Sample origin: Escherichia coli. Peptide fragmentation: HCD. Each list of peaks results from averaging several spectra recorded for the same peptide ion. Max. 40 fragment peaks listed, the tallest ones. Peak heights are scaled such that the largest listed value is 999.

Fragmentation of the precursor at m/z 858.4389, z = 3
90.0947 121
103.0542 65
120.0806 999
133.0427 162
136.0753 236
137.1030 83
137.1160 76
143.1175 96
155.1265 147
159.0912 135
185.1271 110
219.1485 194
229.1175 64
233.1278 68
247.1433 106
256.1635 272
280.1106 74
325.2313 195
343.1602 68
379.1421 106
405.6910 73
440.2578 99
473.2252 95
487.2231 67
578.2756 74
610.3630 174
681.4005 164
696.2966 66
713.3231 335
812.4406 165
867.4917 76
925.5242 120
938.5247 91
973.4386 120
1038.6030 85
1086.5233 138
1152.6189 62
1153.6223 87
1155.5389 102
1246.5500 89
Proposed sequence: FPDPAANPYLC[Carbamidomethyl]FAALLMAGLDGIK[Label:13C(6)15N(2)] (confidence 99%)
Modifications: carbamidomethylation on C11 and a heavy SILAC label on K24
Chemical formula: C113[13C]6H181N25[15N]2O32S2
Calculated monoisotopic mass: 2572.2949 Da
Matched intensity: 71%
Source protein: Glutamine synthetase (glnA, P0A9C5)
Organism: Escherichia coli
Residues the ladder does not order: F1-N7, P8-Y9, F12-A14, G19-L20, G22-I23
Interpreted peaks: y1 155.1265; y3 325.2313; y4 440.2578; y6 610.3630; y7 681.4005; y8 812.4406; y9 925.5242; y10 1038.6030; b7 713.3231; b9 973.4386; b10 1086.5233; b11 1246.5500; y1-18 137.1160; b7-17 696.2966; internal AL 185.1271; internal LD 229.1175; internal AAL 256.1635; internal GLDG 343.1602; internal C[Carbamidomethyl]FA 379.1421; imm. F 120.0806; imm. C(cam) 133.0427; imm. Y 136.0753